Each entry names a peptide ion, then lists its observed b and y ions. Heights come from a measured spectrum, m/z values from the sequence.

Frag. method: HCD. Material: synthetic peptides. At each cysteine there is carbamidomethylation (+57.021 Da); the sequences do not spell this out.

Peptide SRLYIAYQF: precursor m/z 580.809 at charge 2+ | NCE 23
{704.41, 999} (b6)
{867.47, 859} (b7)
{995.53, 529} (b8)
{434.24, 380} (b7 2+)
{633.37, 370} (b5)
{166.09, 300} (y1)
{294.14, 280} (y2)
{498.27, 170} (b8 2+)
{457.21, 100} (y3)
{352.71, 80} (b6 2+)
{520.29, 80} (b4)
{528.25, 60} (y4)
{641.33, 30} (y5)
{244.14, 20} (b2)

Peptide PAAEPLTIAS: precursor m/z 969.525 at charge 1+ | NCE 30
{369.18, 999} (b4)
{601.36, 490} (y6)
{680.36, 310} (b7)
{240.13, 230} (b3)
{579.31, 230} (b6)
{793.45, 190} (b8)
{466.23, 150} (b5)
{169.10, 130} (b2)
{864.48, 120} (b9)

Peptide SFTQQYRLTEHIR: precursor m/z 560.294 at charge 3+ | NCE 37
{722.89, 999} (y11 2+)
{672.36, 330} (y10 2+)
{175.12, 278} (y1)
{608.33, 216} (y9 2+)
{235.11, 144} (b2)
{544.30, 144} (y8 2+)
{425.26, 134} (y3)
{655.35, 134} (y5)
{768.44, 82} (y6)
{554.30, 62} (y4)
{288.20, 41} (y2)
{462.77, 41} (y7 2+)
{796.42, 41} (y12 2+)
{336.16, 21} (b3)

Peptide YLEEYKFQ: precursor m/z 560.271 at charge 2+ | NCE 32
{843.39, 999} (y6)
{422.24, 819} (y3)
{585.30, 769} (y4)
{277.15, 749} (b2)
{714.35, 539} (y5)
{294.14, 519} (y2)
{147.08, 290} (y1)
{956.47, 180} (y7)
{698.30, 170} (b5)
{535.24, 120} (b4)
{406.20, 80} (b3)

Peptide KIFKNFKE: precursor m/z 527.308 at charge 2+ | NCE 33
{812.43, 999} (y6)
{665.36, 727} (y5)
{537.27, 590} (y4)
{925.51, 409} (y7)
{453.78, 272} (b7 2+)
{778.46, 272} (b6)
{242.19, 182} (b2)
{423.22, 182} (y3)
{148.06, 136} (y1)
{389.25, 91} (b3)
{517.35, 45} (b4)

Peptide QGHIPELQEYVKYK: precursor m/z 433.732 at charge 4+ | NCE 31
{323.15, 999} (b3)
{310.18, 901} (y2)
{438.27, 842} (y3)
{537.34, 725} (y4)
{829.45, 725} (y6)
{700.40, 705} (y5)
{432.90, 588} (y10 3+)
{648.85, 588} (y10 2+)
{147.11, 470} (y1)
{535.80, 333} (y8 2+)
{350.71, 235} (y5 2+)
{436.23, 215} (b4)
{479.26, 196} (y7 2+)
{957.50, 196} (y7)
{1070.59, 157} (y8)
{600.32, 137} (y9 2+)
{415.23, 118} (y6 2+)
{662.33, 118} (b6)
{775.41, 118} (b7)
{388.21, 98} (b7 2+)
{269.17, 78} (y4 2+)
{277.15, 78} (y6 3+)
{452.24, 59} (b8 2+)
{598.29, 59} (b10 2+)
{331.67, 39} (b6 2+)
{533.28, 39} (b5)
{705.39, 39} (y11 2+)
{1199.63, 39} (y9)
{357.53, 20} (y8 3+)
{793.40, 20} (b13 2+)